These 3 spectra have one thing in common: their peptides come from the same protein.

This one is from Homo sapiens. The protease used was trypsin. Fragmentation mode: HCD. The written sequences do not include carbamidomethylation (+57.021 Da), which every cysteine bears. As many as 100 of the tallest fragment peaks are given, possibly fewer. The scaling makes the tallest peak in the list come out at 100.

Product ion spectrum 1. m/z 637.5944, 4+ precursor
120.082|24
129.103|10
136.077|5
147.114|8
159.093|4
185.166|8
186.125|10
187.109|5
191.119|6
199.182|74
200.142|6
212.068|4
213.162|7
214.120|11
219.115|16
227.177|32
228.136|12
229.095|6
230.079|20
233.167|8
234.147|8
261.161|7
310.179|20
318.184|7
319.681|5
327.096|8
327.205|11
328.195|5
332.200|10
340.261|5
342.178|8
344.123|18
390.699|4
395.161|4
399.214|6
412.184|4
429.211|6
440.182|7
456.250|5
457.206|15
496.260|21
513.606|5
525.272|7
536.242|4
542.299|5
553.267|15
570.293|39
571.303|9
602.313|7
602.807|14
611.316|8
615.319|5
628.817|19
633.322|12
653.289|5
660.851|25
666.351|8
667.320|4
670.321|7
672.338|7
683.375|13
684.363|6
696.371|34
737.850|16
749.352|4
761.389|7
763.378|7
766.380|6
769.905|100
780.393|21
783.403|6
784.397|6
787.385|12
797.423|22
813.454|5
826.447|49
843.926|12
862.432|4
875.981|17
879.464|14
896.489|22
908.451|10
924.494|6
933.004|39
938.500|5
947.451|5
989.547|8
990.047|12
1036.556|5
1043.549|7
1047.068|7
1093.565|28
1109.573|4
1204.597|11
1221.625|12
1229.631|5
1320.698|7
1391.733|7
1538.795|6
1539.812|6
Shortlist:
1. LIDNNINVIFAVQGKQFHWYK - very strong
Peaks accounted for:
120.08 imm(F)
129.10 y1-H2O+
136.08 imm(Y)
147.11 y1+
159.09 imm(W)
185.17 VI-CO internal
186.13 GK internal
191.12 FA-CO internal
199.18 a2+
200.14 NI-CO internal
213.16 VI internal
214.12 NV internal
219.12 FA internal
227.18 b2+
228.14 NI internal
229.10 NN internal
230.08 DN internal
233.17 IF-CO internal
261.16 IF internal
310.18 y2+
318.18 FAV internal
327.21 INV internal
332.20 IFA internal
342.18 NNI internal
344.12 DNN internal
390.70 y5++
456.25 b4+
457.21 IDNN internal
496.26 y3+
513.61 y12+++
542.30 a5+
553.27 b5-NH3+
570.29 b5+
602.81 y9-NH3++
611.32 y9++
633.32 y4+
660.85 y10++
666.35 b6-NH3+
683.38 b6+
696.37 y11++
761.39 y12-NH3++
769.91 y12++
780.39 y5+
797.42 b7+
826.45 y13++
875.98 y14++
879.46 b8-NH3+
896.49 b8+
908.45 y6+
924.49 y15-NH3++
933.00 y15++
989.55 y16++
990.05 y16++ isotope
1093.57 y8+
1204.60 y9-NH3+
1221.63 y9+
1320.70 y10+
1391.73 y11+
1538.80 y12+
1539.81 y12+ isotope

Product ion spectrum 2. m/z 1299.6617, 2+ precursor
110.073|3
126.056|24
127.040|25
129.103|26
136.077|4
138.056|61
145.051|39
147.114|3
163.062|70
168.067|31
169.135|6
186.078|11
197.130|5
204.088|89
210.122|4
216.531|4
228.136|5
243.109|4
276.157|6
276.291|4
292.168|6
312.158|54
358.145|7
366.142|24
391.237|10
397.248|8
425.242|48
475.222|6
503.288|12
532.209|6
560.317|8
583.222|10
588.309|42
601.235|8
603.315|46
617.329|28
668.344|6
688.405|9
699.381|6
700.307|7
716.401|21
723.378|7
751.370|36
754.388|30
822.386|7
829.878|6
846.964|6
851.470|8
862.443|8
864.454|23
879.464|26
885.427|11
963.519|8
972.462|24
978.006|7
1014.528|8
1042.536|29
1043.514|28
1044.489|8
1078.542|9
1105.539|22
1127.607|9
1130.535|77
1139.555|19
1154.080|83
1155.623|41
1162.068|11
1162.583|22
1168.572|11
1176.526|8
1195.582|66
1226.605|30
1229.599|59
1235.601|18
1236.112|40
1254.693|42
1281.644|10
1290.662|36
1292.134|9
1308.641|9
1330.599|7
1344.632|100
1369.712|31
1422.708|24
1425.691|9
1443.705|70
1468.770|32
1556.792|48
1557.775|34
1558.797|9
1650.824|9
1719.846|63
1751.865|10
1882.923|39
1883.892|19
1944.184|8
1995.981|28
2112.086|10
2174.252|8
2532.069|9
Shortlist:
1. KYPVDLYYLVDVSASMHNNIEK - strong
Peaks accounted for:
110.07 imm(H)
129.10 y1-H2O+
136.08 imm(Y)
147.11 y1+
169.14 PV-CO internal
197.13 PV internal
228.14 NI internal
276.16 y2+
292.17 b2+
312.16 PVD internal
425.24 PVDL internal
475.22 YPVD internal
503.29 y4+
588.31 PVDLY internal
603.32 b5+
617.33 y5+
688.41 a6+
699.38 b6-NH3+
716.40 b6+
751.37 PVDLYY internal
754.39 y6+
851.47 a7+
862.44 b7-NH3+
879.46 b7+
885.43 y7+
972.46 y8+
1042.54 b8+
1043.51 y9+
1105.54 b19++
1130.54 y10+
1154.08 y20++
1155.62 b9+
1162.07 b20++
1226.61 b21++
1229.60 y11+
1235.60 y21++
1236.11 y21++ isotope
1254.69 b10+
1290.66 p-H2O++
1344.63 y12+
1369.71 b11+
1425.69 y13-H2O+
1443.71 y13+
1468.77 b12+
1556.79 y14+
1719.85 y15+
1882.92 y16+
1995.98 y17+

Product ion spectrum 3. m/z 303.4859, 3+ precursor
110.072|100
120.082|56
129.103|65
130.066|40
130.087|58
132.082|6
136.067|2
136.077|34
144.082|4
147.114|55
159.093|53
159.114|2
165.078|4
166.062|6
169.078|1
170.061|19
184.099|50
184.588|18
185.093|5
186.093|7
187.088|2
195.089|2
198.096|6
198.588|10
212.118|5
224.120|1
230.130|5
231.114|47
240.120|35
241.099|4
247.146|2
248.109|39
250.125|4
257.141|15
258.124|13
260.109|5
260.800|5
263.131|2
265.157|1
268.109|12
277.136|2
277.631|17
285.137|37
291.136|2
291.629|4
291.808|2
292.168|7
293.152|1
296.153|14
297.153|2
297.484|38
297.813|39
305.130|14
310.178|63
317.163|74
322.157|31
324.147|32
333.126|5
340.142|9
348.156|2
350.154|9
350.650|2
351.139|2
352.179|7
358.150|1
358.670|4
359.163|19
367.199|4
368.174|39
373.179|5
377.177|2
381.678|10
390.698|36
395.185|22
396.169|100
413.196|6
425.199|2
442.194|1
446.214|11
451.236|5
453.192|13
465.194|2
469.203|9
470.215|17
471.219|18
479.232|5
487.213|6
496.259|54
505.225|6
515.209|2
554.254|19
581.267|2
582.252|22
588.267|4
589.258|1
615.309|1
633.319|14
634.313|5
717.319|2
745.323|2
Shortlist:
1. QFHWYK - very strong
Peaks accounted for:
110.07 imm(H)
120.08 imm(F)
129.10 y1-H2O+
130.09 y1-NH3+
136.08 imm(Y)
147.11 y1+
159.09 imm(W)
198.10 b3-H2O++
198.59 b3-NH3++
240.12 y3-NH3++
257.14 FH-CO internal
258.12 b2-H2O+
260.80 y5+++
285.14 FH internal
291.14 b4-H2O++
291.63 b4-NH3++
292.17 y2-H2O+
293.15 y2-NH3+
296.15 HW-CO internal
297.48 p-H2O+++
297.81 p-NH3+++
310.18 y2+
317.16 y4++
322.16 WY-CO internal
324.15 HW internal
350.15 WY internal
381.68 b5++
390.70 y5++
395.19 b3-H2O+
396.17 b3-NH3+
413.20 b3+
471.22 FHW internal
479.23 y3-NH3+
487.21 HWY internal
496.26 y3+
581.27 b4-H2O+
582.25 b4-NH3+
615.31 y4-H2O+
633.32 y4+

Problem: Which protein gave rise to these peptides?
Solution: Integrin beta-8 (ITGB8, P26012).

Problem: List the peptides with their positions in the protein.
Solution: KYPVDLYYLVDVSASMHNNIEK (144-165), LIDNNINVIFAVQGKQFHWYK (332-352), QFHWYK (347-352).

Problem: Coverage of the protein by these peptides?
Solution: 6% of the sequence (43 out of 769 residues).